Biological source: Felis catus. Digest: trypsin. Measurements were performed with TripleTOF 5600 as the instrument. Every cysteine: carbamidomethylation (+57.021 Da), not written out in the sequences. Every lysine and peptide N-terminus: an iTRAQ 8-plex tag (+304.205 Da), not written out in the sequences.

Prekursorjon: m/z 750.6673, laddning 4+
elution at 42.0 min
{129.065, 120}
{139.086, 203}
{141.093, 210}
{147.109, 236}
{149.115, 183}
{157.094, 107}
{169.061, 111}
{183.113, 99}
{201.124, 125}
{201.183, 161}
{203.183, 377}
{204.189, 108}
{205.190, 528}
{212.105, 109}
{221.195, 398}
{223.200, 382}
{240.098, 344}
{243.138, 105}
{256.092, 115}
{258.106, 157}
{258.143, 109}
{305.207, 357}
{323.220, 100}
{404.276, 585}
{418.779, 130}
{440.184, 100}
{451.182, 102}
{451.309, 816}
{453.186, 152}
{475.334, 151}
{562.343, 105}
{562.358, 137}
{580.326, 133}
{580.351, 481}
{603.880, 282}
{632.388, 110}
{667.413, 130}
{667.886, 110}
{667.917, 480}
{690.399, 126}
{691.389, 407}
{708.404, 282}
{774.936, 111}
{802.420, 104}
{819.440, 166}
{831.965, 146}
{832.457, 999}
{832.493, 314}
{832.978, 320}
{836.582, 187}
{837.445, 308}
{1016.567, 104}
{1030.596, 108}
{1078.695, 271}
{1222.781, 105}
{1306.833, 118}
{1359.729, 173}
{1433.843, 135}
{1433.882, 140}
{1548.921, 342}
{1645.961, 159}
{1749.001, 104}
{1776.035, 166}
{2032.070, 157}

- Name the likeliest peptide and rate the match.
    VKLEQQVDDLEGSLEQEK	99%

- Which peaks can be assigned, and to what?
  GSL internal: 258.143
cleaved tag: 305.207
b1: 404.276
y1: 451.309
b3++: 475.334
y2-H2O: 562.343
y2: 580.351
b5++: 603.880
b6++: 667.917
y3-H2O: 690.399
y3-NH3: 691.389
y3: 708.404
y4-H2O: 819.440
b9++: 832.493
b2: 836.582
y4: 837.445
b13-H2O++: 1016.567
b4: 1078.695
b7: 1433.882
b8: 1548.921
b9-H2O: 1645.961
b13-H2O: 2032.070

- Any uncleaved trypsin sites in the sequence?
  1 missed, following K2.